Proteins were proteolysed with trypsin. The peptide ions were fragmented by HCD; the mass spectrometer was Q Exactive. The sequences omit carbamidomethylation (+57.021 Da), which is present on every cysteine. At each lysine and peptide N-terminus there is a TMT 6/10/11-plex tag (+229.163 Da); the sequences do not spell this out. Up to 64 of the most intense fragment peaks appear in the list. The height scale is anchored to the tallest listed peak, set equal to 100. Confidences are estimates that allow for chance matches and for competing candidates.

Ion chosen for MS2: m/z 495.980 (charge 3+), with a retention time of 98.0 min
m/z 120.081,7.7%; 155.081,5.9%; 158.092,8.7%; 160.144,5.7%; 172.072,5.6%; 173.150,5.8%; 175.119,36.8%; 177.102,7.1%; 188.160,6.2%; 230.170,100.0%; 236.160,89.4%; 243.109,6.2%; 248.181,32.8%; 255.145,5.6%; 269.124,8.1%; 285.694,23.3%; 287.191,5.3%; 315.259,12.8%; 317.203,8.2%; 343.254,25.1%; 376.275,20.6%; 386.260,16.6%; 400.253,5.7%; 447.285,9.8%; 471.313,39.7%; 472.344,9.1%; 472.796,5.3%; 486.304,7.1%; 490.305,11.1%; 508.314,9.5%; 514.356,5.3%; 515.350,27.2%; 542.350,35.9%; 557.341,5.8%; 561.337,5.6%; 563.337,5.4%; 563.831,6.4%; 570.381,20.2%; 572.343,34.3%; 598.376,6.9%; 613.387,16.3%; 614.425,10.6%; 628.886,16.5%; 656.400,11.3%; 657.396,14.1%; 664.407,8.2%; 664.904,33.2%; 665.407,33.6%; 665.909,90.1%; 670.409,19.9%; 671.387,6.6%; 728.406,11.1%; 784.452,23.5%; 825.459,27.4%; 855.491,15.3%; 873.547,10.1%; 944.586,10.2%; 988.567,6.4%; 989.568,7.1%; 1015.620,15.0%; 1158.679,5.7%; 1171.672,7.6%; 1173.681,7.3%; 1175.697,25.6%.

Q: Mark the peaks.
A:
175.119  y1 +R
873.547  y6
944.586  y7 +A
472.796  y7++
1015.620  y8 +A
508.314  y8++
572.343  y9++ +Q
343.254  b1 +L
471.313  b2 +Q
542.350  b3 +A
613.387  b4 +A
670.409  b5 +G
784.452  b6 +N
855.491  b7 +A
158.092  y1-NH3
515.350  y2-NH3
614.425  y3-NH3
400.253  y5-NH3++
563.831  y9-NH3++
315.259  a1
514.356  a3
490.305  p-NH3+++
243.109  internal AGN
230.170  intact tag

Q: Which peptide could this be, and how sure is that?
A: LQAAGNAVKR
How sure: confident

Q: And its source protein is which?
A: Talin-1 (TLN1, Q9Y490), residues 2456 to 2465; number of other genes with the same peptide: 1.

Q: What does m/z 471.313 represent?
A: mz=471.313; ion=b2; description=the first 2 residues (LQ), charge 1+

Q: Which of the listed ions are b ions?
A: b1, b2, b3, b4, b5, b6 and b7.

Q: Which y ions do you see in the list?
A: y1, y6, y7, y8 and y9.